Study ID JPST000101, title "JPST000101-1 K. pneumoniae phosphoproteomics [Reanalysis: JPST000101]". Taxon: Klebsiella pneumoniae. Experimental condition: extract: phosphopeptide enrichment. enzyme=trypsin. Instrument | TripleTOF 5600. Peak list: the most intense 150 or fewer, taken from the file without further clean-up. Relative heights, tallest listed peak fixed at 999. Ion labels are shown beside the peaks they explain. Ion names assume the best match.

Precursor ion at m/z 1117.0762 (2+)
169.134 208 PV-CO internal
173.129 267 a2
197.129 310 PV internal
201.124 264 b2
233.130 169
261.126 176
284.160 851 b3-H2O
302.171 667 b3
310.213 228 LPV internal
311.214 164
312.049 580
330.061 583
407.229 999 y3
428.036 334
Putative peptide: SITLPVLVM[Oxidation]QGDDDQVVPYK (60%)
Measured neutral mass: 2232.138 Da